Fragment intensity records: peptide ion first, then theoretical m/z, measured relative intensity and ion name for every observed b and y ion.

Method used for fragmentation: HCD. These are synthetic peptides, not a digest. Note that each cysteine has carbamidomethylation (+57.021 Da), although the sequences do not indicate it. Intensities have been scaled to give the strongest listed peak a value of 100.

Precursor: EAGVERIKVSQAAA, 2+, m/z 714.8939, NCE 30
161.092 (16.0)(y2) 201.087 (34.0)(b2) 232.129 (19.0)(y3) 258.108 (74.0)(b3) 357.177 (17.0)(b4) 360.188 (20.0)(y4)
447.220 (23.0)(y5) 491.788 (13.0)(b9++) 546.288 (19.0)(y6) 599.333 (33.0)(b11++) 614.854 (36.0)(y12++) 634.852 (82.0)(b12++)
642.321 (24.0)(b6) 650.373 (41.0)(y13++) 670.370 (100.0)(b13++) 674.383 (17.0)(y7) 755.405 (48.0)(b7) 883.500 (64.0)(b8)
982.568 (98.0)(b9) 1069.600 (27.0)(b10)

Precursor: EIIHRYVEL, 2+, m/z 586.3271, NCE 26
132.102 (7.0)(y1) 243.134 (83.0)(b2) 261.145 (15.0)(y2) 356.218 (5.0)(b3) 360.213 (5.0)(y3) 406.724 (16.0)(b6++)
408.722 (39.0)(y6++) 456.259 (36.0)(b7++) 465.264 (64.0)(y7++) 493.277 (9.0)(b4) 520.780 (100.0)(b8++) 649.378 (8.0)(b5)
679.377 (37.0)(y5) 812.441 (9.0)(b6) 816.436 (88.0)(y6) 911.510 (31.0)(b7) 929.520 (65.0)(y7) 1040.552 (8.0)(b8)

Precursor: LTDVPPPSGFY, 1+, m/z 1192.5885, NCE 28
330.166 (1.0)(b3) 526.287 (2.0)(b5) 570.256 (4.0)(y5) 623.340 (1.0)(b6) 667.309 (17.0)(y6) 764.361 (100.0)(y7)
1011.515 (1.0)(b10)

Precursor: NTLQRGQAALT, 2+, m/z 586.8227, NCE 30
120.066 (17.0)(y1) 216.098 (17.0)(b2) 233.150 (29.0)(y2) 304.187 (1.0)(y3) 329.182 (5.0)(b3) 399.714 (11.0)(b7++)
435.233 (32.0)(b8++) 470.752 (23.0)(b9++) 613.342 (6.0)(b5) 670.363 (4.0)(b6) 716.405 (4.0)(y7) 798.422 (13.0)(b7)
844.464 (12.0)(y8) 869.459 (22.0)(b8) 940.496 (100.0)(b9) 1053.580 (8.0)(b10)

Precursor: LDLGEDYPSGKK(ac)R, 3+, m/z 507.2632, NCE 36
175.119 (9.0)(y1) 229.118 (22.0)(b2) 309.190 (1.0)(y5++) 357.716 (27.0)(y6++) 439.248 (17.0)(y7++) 496.762 (4.0)(y8++)
530.341 (6.0)(y4) 561.283 (3.0)(y9++) 589.794 (17.0)(y10++) 617.373 (18.0)(y5) 646.336 (6.0)(y11++) 703.849 (4.0)(y12++)
714.426 (100.0)(y6) 877.489 (17.0)(y7) 992.516 (12.0)(y8) 1121.559 (2.0)(y9) 1178.580 (6.0)(y10)

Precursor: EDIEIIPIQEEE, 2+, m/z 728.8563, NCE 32
148.060 (27.0)(y1) 245.077 (21.0)(b2) 277.103 (11.0)(y2) 358.161 (41.0)(b3) 487.203 (92.0)(b4) 534.204 (17.0)(y4)
600.288 (67.0)(b5) 713.372 (13.0)(b6) 744.341 (100.0)(y6) 810.424 (4.0)(b7) 857.425 (21.0)(y7)

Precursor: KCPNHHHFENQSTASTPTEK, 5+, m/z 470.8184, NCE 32
147.113 (18.0)(y1) 237.632 (29.0)(y4++) 276.155 (16.0)(y2) 289.133 (10.0)(b2) 353.496 (3.0)(b8+++) 377.203 (29.0)(y3)
396.510 (6.0)(b9+++) 434.525 (31.0)(b10+++) 456.206 (14.0)(b7++) 474.256 (100.0)(y4) 477.211 (17.0)(b11+++) 500.229 (25.0)(b4)
506.221 (5.0)(b12+++) 529.740 (11.0)(b8++) 575.304 (10.0)(y5) 594.262 (24.0)(b9++) 637.287 (10.0)(b5) 651.283 (52.0)(b10++)
662.336 (27.0)(y6) 715.313 (31.0)(b11++) 733.373 (13.0)(y7) 774.346 (5.0)(b6)

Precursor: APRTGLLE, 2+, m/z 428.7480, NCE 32
148.060 (49.0)(y1) 169.097 (1.0)(b2) 261.145 (14.0)(y2) 325.198 (4.0)(b3) 483.267 (11.0)(b5) 596.352 (100.0)(b6)
688.399 (4.0)(y6) 709.436 (29.0)(b7) 785.452 (5.0)(y7)

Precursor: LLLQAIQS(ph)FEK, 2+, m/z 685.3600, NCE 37
147.113 (20.0)(y1) 227.175 (100.0)(b2) 340.259 (6.0)(b3) 423.224 (17.0)(y3) 590.222 (8.0)(y4) 902.402 (16.0)(y7)